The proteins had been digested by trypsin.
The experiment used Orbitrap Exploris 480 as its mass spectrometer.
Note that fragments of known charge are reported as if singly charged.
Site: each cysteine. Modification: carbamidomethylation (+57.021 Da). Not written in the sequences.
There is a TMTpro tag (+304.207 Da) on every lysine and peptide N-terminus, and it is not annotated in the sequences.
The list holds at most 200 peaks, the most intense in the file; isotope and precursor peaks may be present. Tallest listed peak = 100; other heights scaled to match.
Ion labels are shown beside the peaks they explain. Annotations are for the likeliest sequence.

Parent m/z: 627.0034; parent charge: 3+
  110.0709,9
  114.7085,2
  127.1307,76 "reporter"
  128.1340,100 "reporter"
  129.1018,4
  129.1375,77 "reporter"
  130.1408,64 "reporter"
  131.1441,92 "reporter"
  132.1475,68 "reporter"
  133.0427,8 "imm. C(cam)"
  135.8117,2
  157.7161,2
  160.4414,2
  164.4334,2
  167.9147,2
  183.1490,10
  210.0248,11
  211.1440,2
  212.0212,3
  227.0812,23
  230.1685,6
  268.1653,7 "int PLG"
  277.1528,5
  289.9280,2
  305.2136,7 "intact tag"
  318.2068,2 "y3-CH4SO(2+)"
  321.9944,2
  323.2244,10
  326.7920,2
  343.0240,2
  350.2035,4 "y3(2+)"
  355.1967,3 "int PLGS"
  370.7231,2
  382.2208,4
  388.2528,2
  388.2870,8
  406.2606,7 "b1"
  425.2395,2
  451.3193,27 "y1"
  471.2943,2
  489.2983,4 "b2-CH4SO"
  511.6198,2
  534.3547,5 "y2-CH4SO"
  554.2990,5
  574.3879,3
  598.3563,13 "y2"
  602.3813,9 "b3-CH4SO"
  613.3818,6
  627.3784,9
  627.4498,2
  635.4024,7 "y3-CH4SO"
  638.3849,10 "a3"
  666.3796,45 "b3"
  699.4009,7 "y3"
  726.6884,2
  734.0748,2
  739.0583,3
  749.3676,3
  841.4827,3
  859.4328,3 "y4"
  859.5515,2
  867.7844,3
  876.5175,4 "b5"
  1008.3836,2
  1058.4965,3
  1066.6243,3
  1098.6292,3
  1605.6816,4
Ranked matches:
  TM[+15.9949]IPLGSCTM[+15.9949]K, confident
Cleavages seen: 7 of 10
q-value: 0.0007
Order not shown by the fragments: M2-I3, P4-L5, G6-S7